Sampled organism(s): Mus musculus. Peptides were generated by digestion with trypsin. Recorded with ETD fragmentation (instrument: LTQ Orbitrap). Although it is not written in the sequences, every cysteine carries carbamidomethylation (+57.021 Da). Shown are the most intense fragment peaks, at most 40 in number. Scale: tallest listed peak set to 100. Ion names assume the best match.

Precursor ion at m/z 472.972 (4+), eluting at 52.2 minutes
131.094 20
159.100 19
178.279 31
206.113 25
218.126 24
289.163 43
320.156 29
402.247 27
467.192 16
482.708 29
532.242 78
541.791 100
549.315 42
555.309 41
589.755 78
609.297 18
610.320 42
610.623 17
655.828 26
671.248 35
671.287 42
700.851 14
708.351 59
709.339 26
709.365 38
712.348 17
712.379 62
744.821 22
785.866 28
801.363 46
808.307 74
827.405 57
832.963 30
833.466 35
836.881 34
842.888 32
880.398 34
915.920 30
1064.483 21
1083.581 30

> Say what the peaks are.
z1 131.094, z2 218.126, z3 289.163, z4 402.247, z5 549.315, z6 712.379, z7 827.405, z9 2+ 541.791, z10 2+ 610.320, z12 2+ 712.348, z13 2+ 785.866, z14 2+ 842.888, c2 206.113, c3 320.156, c4 467.192, c6 671.248, c7 808.307, c8 2+ 482.708, c9 2+ 532.242, c10 2+ 589.755, c11 2+ 671.287, c12 2+ 744.821, c13 2+ 801.363, c14 2+ 836.881, c15 2+ 880.398, z9+H 1083.581

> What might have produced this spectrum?
STNM(+15.99)M(+15.99)GHRVDYFIASK
Confidence: 0.99

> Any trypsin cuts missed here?
1 missed, following R8.

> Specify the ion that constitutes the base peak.
The ion at m/z 541.791 is z9 2+, corresponding to the last 9 residues (RVDYFIASK), charge 2+.